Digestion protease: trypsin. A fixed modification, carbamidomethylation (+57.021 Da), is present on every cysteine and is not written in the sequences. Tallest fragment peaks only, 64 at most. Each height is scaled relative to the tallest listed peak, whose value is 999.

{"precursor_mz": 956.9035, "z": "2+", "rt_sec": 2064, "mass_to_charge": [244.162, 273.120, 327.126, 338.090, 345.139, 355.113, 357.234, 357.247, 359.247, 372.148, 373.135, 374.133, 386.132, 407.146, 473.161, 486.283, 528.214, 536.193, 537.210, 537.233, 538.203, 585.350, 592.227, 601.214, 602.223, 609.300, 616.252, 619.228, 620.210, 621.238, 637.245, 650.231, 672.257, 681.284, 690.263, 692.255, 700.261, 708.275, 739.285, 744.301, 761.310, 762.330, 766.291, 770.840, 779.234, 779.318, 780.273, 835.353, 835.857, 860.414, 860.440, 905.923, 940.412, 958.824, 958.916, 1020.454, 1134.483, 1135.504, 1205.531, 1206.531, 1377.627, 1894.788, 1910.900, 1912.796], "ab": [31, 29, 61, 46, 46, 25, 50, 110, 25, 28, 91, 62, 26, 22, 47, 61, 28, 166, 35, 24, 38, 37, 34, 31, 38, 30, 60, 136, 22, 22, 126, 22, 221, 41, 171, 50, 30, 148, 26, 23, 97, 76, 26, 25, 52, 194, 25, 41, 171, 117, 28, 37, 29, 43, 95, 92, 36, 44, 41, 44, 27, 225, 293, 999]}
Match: ENEYTAANCDCVELPK
Assignment confidence: confident, 99%
Modifications: only the fixed ones; Elemental formula: C78H121N21O31S2; Precursor mass error: -2.8 ppm; Neutral mass: 1911.792 Da
Peak identities: 244.16: y2, 345.14: a3, 357.25: y3, 373.14: b3, 486.28: y4, 536.19: b4, 585.35: y5, 619.23: b5-H2O, 620.21: b5-NH3, 637.25: b5, 690.26: b6-H2O, 708.28: b6, 761.31: b7-H2O, 762.33: y13-NH3(2+), 770.84: y13(2+), 779.32: b7, 835.35: y14(2+), 860.41: y7, 1020.45: y8, 1134.48: y9, 1205.53: y10, 1206.53: y10 M+1, 1377.63: y12, 1912.80: parent